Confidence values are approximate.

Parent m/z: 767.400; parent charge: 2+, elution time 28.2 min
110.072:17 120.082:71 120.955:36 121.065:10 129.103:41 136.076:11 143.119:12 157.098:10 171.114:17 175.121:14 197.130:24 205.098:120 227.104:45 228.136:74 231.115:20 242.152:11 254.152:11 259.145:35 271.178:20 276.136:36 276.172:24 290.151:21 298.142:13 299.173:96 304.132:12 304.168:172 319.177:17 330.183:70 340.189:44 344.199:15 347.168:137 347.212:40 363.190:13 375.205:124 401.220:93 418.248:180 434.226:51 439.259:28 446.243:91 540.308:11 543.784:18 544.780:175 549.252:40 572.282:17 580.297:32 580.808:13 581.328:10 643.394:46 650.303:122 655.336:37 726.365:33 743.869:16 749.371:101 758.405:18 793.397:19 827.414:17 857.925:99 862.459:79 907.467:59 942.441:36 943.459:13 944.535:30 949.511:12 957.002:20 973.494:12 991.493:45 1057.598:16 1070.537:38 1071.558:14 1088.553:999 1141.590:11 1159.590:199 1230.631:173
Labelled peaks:
- Imm-F, 120.082
- y1-H2O, 129.103
- int VA-CO, 143.119
- int GV, 157.098
- int VA, 171.114
- b2, 205.098
- int PE, 227.104
- int GVA, 228.136
- int VAA, 242.152
- a3, 276.172
- int APE, 298.142
- int GVAA, 299.173
- b3, 304.168
- int PEI, 340.189
- a4, 347.212
- y3, 363.190
- b4, 375.205
- a5, 418.248
- y4, 434.226
- int PEIV, 439.259
- b5, 446.243
- int PEIVT, 540.308
- y10++, 544.780
- y5, 549.252
- y11++, 580.297
- y6, 650.303
- int PEIVTD, 655.336
- y7, 749.371
- y8, 862.459
- y9-H2O, 973.494
- y9, 991.493
- y10-H2O, 1070.537
- y10, 1088.553
- y11-H2O, 1141.590
- y11, 1159.590
- y12, 1230.631
Best match: FGVAAPEIVTDATDK
Conf.: almost certain, 99%
Mods: none
Chemical formula: C68H108N16O24
Calculated monoisotopic mass: 1532.7722 Da
Bonds covered: 11 of 14
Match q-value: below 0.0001
Order not shown by the fragments: F1-G2, T13-K15

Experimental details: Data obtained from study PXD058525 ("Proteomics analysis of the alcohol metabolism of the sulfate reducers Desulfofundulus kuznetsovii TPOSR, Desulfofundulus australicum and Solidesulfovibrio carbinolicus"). Conditions of this sample: material: cells; genotype: wild type; treatment: electron donor: ethanol; dose: 20 mM; medium: sulfate basal medium with cobalt and vitamin B12; time: mid-exponential phase. Protein cleavage by trypsin. MS2 spectra: HCD, acquired on Orbitrap Exploris 480.